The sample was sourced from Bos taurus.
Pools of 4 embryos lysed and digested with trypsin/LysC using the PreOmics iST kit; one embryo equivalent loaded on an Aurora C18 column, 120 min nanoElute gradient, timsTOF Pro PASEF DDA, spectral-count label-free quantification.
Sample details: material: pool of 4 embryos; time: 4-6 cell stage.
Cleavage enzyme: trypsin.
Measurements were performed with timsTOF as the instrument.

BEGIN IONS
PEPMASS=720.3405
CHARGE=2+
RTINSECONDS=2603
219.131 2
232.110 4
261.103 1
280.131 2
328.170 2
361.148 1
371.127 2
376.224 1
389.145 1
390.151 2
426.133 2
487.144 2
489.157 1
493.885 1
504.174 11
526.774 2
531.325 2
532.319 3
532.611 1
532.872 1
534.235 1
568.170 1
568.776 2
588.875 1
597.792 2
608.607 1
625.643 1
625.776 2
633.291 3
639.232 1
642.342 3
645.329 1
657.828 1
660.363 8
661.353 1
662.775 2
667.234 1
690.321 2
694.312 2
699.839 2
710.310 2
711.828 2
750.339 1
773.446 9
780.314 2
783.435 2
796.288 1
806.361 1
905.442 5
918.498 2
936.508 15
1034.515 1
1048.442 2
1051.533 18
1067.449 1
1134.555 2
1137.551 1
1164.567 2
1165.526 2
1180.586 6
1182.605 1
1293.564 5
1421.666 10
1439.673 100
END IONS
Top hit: C(+57.02)VEDYIERVEK (prob. 0.99)
Mods: carbamidomethylation on C1 | Theoretical neutral mass: 1438.6762 Da | Error: -6.8 ppm | Explained intensity: 70% | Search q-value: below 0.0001 | Protein match: TACC3 protein (TACC3, A6QL93) | Protein positions: 721-731 | Precursor neutral mass: 1438.666 Da | Order not shown by the fragments: C1-V2, R8-E10
Assigned peaks: 232.110 is a(2), 361.148 is a(3), 389.145 is b(3), 504.174 is b(4), 531.325 is y(4), 642.342 is y(5)-H2O, 660.363 is y(5), 667.234 is b(5), 711.828 is prec-NH3(2+), 773.446 is y(6), 780.314 is b(6), 918.498 is y(7)-H2O, 936.508 is y(7), 1034.515 is y(8)-NH3, 1048.442 is b(8)-NH3, 1051.533 is y(8), 1180.586 is y(9), 1293.564 is b(10), 1439.673 is prec